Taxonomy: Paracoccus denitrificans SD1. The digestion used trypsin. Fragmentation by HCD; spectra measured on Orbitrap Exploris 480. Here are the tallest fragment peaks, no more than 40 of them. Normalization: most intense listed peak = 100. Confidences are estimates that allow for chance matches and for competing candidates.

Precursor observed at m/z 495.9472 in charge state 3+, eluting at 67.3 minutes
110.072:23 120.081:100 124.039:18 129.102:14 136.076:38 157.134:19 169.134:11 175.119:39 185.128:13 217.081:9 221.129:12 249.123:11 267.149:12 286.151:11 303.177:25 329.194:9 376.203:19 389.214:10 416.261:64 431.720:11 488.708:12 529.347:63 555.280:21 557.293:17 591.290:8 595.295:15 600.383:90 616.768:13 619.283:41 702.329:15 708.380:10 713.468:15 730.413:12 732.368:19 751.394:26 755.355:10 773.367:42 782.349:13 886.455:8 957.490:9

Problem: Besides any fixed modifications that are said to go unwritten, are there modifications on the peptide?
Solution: No, there is none to report.

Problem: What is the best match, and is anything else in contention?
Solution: SEKLDEALALIQR
Match confidence: very strong, 99%

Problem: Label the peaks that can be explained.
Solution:
int. AL-CO	157.134
y1	175.119
int. AL	185.128
b2	217.081
y2-NH3	286.151
y2	303.177
y3	416.261
y4	529.347
b5-H2O	555.280
y5	600.383
b6	702.329
y6	713.468
b7-H2O	755.355
b7	773.367
b8	886.455
b9	957.490

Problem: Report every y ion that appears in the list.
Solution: y1, y2, y3, y4, y5 and y6.

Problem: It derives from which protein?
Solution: Tetratricopeptide TPR_2 repeat protein (Pden_0424, A1AZ44), residues 513 to 525.

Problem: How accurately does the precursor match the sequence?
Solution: The calculated m/z equals 495.9472; accordingly, the error equals -0.1 ppm.

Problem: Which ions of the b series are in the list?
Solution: b2, b6, b7, b8 and b9.